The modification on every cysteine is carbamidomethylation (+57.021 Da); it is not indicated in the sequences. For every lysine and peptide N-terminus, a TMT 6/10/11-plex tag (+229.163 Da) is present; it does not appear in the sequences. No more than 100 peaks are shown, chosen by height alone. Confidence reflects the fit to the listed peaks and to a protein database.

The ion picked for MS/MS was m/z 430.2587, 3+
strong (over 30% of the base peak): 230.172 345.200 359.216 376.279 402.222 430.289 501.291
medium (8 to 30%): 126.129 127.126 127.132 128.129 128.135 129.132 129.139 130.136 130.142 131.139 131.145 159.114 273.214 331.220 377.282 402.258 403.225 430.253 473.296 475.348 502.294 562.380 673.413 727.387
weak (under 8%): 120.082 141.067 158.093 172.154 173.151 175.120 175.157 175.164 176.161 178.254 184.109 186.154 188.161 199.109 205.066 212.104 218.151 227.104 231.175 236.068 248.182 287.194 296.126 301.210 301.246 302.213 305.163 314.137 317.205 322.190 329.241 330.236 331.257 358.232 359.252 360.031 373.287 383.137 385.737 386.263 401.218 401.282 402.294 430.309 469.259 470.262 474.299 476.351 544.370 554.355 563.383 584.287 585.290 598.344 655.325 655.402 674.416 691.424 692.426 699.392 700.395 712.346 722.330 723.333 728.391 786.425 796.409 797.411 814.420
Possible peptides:
1. GDVPESVK (99%)
Chemical formula: C51[13C]8H99N11[15N]2O18
Monoisotopic mass: 1287.7440 Da
Explained intensity: 63%
From protein: Chaperone protein ClpB (clpB, B8FXB9)
Location: 229-236
Peaks accounted for: reporter 126.129; reporter 127.126; reporter 127.132; reporter 128.129; reporter 128.135; reporter 129.132; reporter 129.139; reporter 130.136; reporter 130.142; reporter 131.139; reporter 131.145; int(PE-CO) 199.109; int(PE) 227.104; cleaved tag 230.172; cleaved tag 13C 231.175; b1 287.194; int(PES-H2O) 296.126; int(PES) 314.137; y1-NH3 359.252; y1 376.279; y1 13C 377.282; y5-H2O^2 385.737; b2 402.222; b2 13C 403.225; a3 473.296; a3 13C 474.299; y2 475.348; y2 13C 476.351; b3 501.291; b3 13C 502.294; y3-H2O 544.370; y3 562.380; y3 13C 563.383; b4 598.344; y4-H2O 673.413; y4-H2O 13C 674.416; y4 691.424; y4 13C 692.426; a5 699.392; a5 13C 700.395; b5 727.387; b5 13C 728.391; a6 786.425; b6-H2O 796.409; b6-H2O 13C 797.411; b6 814.420

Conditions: In terms of species, the sample is from Desulfitobacterium hafniense DCB-2. The sample: strain: DCB-2; material: cells; extract: OFF-Gel peptide fraction; fraction: 01. The peptides result from digestion with trypsin. For these measurements the instrument was Orbitrap Fusion Lumos and fragmentation was done by HCD.